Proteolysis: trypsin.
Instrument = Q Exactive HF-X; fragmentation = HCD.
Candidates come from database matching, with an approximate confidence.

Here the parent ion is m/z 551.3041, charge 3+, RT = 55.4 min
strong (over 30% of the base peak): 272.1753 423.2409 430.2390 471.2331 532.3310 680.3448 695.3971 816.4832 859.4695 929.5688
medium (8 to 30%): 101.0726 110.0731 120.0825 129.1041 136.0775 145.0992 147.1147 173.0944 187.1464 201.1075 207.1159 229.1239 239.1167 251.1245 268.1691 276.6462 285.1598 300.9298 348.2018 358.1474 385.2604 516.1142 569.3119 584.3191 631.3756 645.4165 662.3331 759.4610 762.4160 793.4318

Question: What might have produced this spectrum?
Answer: {"HTALEQLPMELIEK": 0.99}

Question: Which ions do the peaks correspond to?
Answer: 859.4695 y7, 680.3448 b6, 430.2390 y7²⁺, 471.2331 int. LPME, 423.2409 b4, 358.1474 int. PME, 762.4160 y6, 129.1041 y1-H2O, 101.0726 Q immonium, 110.0731 H immonium, 239.1167 b2, 662.3331 b6-H2O, 631.3756 y5, 584.3191 int. PMELI, 147.1147 y1, 276.6462 b5²⁺, 793.4318 b7

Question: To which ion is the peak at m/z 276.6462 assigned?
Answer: Identity of m/z 276.6462: b5²⁺ - the first 5 residues (HTALE), charge 2+.

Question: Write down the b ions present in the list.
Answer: b2, b4, b5, b6 and b7.

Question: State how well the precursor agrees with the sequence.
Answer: The deviation from the calculated m/z of 551.2956 is +15.3 ppm.

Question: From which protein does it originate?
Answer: Fe-S cluster assembly protein SufD (sufD, A0AAW9JWN3, Carnobacterium maltaromaticum), residues 90 to 103.